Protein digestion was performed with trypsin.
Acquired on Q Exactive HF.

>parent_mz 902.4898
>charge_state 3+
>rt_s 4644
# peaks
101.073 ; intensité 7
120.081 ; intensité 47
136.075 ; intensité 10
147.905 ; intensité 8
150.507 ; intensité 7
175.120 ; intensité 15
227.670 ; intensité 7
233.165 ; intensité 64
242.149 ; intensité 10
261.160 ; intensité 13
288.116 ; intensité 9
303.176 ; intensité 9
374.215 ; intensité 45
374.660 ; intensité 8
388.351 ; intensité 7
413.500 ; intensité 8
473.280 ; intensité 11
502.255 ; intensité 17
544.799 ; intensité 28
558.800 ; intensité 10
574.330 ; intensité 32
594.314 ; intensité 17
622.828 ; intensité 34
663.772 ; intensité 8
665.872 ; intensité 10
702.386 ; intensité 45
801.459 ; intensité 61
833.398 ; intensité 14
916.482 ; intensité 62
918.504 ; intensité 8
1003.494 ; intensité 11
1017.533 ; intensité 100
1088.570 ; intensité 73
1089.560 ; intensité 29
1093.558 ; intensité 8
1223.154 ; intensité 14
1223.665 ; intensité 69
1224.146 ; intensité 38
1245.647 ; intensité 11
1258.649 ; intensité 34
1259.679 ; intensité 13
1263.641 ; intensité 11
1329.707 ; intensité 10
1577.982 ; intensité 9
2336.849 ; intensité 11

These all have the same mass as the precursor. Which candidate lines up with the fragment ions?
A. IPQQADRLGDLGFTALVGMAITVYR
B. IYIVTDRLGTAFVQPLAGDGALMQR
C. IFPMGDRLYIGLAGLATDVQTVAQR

C, IFPMGDRLYIGLAGLATDVQTVAQR. For the b and y ions, the match counts are 1 for A, 2 for B and 16 for C.

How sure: 99%
Fragment assignments: imm(F) 120.081, imm(Y) 136.075, y1+ 175.120, a2+ 233.165, int GLA 242.149, b2+ 261.160, y2+ 303.176, y3+ 374.215, y4+ 473.280, y10++ 544.799, y5+ 574.330, y6+ 702.386, y7+ 801.459, y8+ 916.482, y9+ 1017.533, y10+ 1088.570, b9+ 1093.558, y23++ 1223.154, b11-H2O+ 1245.647, b11+ 1263.641, y13+ 1329.707